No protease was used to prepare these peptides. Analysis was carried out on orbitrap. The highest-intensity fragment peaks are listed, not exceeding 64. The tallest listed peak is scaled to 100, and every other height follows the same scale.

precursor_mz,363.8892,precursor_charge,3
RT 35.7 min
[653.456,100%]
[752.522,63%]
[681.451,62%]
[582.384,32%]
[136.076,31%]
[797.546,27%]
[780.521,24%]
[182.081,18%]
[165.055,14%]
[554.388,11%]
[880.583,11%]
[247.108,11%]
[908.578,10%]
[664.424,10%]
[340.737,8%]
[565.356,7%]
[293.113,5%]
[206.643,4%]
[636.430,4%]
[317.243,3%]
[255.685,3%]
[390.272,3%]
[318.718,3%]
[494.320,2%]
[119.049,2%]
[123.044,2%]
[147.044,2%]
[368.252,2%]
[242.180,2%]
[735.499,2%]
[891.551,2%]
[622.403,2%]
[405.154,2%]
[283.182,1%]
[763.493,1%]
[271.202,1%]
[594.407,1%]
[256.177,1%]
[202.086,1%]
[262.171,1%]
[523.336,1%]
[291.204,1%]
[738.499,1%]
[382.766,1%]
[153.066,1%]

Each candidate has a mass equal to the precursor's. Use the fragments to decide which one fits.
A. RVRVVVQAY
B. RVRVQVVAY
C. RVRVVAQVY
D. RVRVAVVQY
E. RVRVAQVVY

RVRVAVVQY (D). Totals of matched b and y ions: 4 for A, 4 for B, 5 for C, 7 for D and 5 for E.

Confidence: 0.99
Ions assigned:
y1 182.081
b2 256.177
b3²⁺ 206.643
b5 582.384
b6 681.451
b7 780.521
b8 908.578
y2-NH3 293.113
b4-NH3 494.320
b5-NH3 565.356
b5-NH3²⁺ 283.182
b6-NH3 664.424
b7-NH3 763.493
b8-NH3 891.551
a5 554.388
a6 653.456
a7 752.522
a8 880.583
immonium Y 136.076